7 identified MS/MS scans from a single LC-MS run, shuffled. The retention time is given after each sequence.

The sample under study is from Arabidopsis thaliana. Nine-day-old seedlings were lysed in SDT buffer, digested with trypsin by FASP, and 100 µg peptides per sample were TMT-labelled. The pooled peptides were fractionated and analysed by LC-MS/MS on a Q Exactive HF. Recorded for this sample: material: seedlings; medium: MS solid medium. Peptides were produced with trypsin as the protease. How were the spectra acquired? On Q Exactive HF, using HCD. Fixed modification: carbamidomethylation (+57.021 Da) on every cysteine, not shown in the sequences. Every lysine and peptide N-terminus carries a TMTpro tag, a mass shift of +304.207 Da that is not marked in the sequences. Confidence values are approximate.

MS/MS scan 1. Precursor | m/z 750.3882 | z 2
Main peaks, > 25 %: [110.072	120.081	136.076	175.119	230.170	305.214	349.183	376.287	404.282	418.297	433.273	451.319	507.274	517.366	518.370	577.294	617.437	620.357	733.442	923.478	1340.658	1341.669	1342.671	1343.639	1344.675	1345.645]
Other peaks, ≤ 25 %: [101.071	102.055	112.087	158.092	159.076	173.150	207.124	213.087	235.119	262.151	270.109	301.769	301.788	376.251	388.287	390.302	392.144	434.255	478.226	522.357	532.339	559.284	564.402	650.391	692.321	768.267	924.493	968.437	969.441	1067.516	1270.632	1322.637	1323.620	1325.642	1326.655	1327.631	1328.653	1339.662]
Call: QVFEDVESSR
Estimated confidence: near certain
Peak identities: 577.294 is y5, 175.119 is y1, 305.214 is cleaved tag, 433.273 is b1, 349.183 is y3, 923.478 is b5, 120.081 is immonium F, 158.092 is y1-NH3, 532.339 is b2, 692.321 is y6, 102.055 is immonium E, 1326.655 is b9 isotope, 262.151 is y2, 112.087 is immonium R-NH3, 1325.642 is b9, 969.441 is y8 isotope, 559.284 is y5-H2O, 101.071 is immonium Q, 968.437 is y8, 478.226 is y4, 392.144 is internal-FED
tR = 53.8 min

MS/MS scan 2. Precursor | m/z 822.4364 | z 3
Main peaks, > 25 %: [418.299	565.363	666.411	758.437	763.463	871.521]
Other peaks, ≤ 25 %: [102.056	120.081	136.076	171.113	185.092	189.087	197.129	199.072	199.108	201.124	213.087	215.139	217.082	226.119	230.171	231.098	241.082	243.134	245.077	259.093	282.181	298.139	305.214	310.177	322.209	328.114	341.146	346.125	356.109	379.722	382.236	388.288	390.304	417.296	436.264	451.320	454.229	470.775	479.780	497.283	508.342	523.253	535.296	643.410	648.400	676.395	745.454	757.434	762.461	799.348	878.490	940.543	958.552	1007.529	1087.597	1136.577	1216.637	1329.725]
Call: LPQDLSEEIEEDPTGGK
Estimated confidence: near certain
Peak identities: 418.299 is b1, 763.463 is y5, 758.437 is b4, 565.363 is y3, 871.521 is b5, 666.411 is y4, 508.342 is y2, 341.146 is internal-PQD, 382.236 is y5^2, 451.320 is y1, 1216.637 is b8, 643.410 is b3, 390.304 is a1, 259.093 is internal-EE, 217.082 is internal-SE, 878.490 is y6, 346.125 is internal-SEE, 305.214 is cleaved tag, 958.552 is b6, 241.082 is internal-EE-H2O, 171.113 is internal-PT-CO, 102.056 is immonium E, 199.108 is internal-PT, 243.134 is internal-EI, 1087.597 is b7, 215.139 is internal-EI-CO, 745.454 is y5-H2O, 1007.529 is y7, 454.229 is internal-PQDL, 940.543 is b6-H2O, 199.072 is internal-SE-H2O, 328.114 is internal-SEE-H2O, 1136.577 is y8, 213.087 is internal-DP, 226.119 is internal-PQ, 189.087 is internal-SE-CO, 648.400 is y4-H2O, 231.098 is internal-EE-CO, 1329.725 is b9, 185.092 is internal-DP-CO, 201.124 is internal-LS, 245.077 is internal-ED
tR = 74.3 min

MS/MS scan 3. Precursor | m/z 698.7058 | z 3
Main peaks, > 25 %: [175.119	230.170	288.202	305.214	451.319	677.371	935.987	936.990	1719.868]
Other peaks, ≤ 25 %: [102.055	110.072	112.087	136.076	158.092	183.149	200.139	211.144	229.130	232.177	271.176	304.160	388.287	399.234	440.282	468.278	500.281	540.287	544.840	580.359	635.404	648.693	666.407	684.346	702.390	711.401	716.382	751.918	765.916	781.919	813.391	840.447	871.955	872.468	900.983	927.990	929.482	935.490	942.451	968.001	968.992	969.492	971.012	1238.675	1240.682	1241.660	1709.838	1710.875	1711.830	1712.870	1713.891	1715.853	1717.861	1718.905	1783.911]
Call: YSEEEGKVM[Oxidation]ELR
Estimated confidence: near certain
Peak identities: 677.371 is parent-CH4SO^3, 175.119 is y1, 288.202 is y2, 305.214 is cleaved tag, 468.278 is b1, 136.076 is immonium Y, 716.382 is b7^2, 399.234 is y3-H2O, 684.346 is b3, 102.055 is immonium E, 765.916 is b8^2, 813.391 is b4, 500.281 is y4-CH4SO, 440.282 is a1, 158.092 is y1-NH3, 112.087 is immonium R-NH3, 271.176 is y2-NH3
tR = 49.5 min

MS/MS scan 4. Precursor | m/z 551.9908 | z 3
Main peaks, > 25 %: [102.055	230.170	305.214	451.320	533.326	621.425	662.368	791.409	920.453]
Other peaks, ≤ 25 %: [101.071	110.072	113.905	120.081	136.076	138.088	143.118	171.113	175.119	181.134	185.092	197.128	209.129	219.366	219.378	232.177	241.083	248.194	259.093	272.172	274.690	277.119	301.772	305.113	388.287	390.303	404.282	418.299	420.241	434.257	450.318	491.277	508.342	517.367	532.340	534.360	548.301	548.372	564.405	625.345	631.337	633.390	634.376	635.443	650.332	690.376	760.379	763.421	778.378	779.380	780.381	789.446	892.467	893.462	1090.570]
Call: EVEEEIGIK
Estimated confidence: near certain
Peak identities: 451.320 is y1, 102.055 is immonium E, 621.425 is y3, 920.453 is b5, 791.409 is b4, 662.368 is b3, 305.214 is cleaved tag, 533.326 is b2, 434.257 is b1, 564.405 is y2, 634.376 is a3, 763.421 is a4
tR = 62.5 min

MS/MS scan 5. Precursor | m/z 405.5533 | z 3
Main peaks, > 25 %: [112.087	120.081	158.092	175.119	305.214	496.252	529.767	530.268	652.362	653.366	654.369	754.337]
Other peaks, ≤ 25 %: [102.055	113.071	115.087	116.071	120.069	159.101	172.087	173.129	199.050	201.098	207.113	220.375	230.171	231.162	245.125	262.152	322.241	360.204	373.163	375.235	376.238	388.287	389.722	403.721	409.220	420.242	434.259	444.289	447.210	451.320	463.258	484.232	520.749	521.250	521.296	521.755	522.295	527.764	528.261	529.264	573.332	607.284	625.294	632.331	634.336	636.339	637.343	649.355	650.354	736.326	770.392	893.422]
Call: REESFSR
Estimated confidence: near certain
Peak identities: 175.119 is y1, 305.214 is cleaved tag, 120.081 is immonium F, 158.092 is y1-NH3, 112.087 is immonium R-NH3, 754.337 is y6, 496.252 is y4, 625.294 is y5, 245.125 is y2-NH3, 102.055 is immonium E, 262.152 is y2, 409.220 is y3, 736.326 is y6-H2O, 607.284 is y5-H2O, 231.162 is b1^2, 573.332 is b2-NH3, 403.721 is b4^2, 360.204 is b3^2
tR = 17.7 min

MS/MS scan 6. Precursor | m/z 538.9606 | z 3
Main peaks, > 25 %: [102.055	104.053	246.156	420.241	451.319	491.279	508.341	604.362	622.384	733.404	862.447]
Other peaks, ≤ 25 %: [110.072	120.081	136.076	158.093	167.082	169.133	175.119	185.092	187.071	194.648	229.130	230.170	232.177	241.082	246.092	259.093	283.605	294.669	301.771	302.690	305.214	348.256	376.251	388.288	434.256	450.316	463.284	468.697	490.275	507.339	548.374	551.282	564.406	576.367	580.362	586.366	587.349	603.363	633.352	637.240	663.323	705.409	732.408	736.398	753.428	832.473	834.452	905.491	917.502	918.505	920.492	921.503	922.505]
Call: DAIEEMNGK
Estimated confidence: near certain
Peak identities: 491.279 is b2, 604.362 is b3, 102.055 is immonium E, 733.404 is b4, 508.341 is y2, 451.319 is y1, 104.053 is immonium M, 420.241 is b1, 862.447 is b5, 622.384 is y3, 305.214 is cleaved tag, 576.367 is a3, 241.082 is internal-EE-H2O, 259.093 is internal-EE, 834.452 is a5, 463.284 is a2, 736.398 is y4-NH3, 705.409 is a4, 753.428 is y4, 246.092 is internal-MN
tR = 50.6 min

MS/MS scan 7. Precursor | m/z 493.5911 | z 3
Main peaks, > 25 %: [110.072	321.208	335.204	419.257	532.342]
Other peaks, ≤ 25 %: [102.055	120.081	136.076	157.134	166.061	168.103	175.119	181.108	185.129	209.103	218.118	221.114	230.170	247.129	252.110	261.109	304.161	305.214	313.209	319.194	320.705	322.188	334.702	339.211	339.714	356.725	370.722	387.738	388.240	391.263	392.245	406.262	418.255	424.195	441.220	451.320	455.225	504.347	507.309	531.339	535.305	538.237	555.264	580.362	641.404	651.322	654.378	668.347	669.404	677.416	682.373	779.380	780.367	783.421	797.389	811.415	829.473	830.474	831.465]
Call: TEFELNHER
Estimated confidence: near certain
Peak identities: 110.072 is immonium H, 120.081 is immonium F, 535.305 is b2, 175.119 is y1, 102.055 is immonium E, 555.264 is y4, 668.347 is y5, 682.373 is b3, 406.262 is b1, 811.415 is b4, 305.214 is cleaved tag, 441.220 is y3, 797.389 is y6, 538.237 is y4-NH3, 654.378 is a3, 304.161 is y2, 507.309 is a2, 221.114 is y3^2, 779.380 is y6-H2O, 651.322 is y5-NH3, 424.195 is y3-NH3, 783.421 is a4, 780.367 is y6-NH3
tR = 37.4 min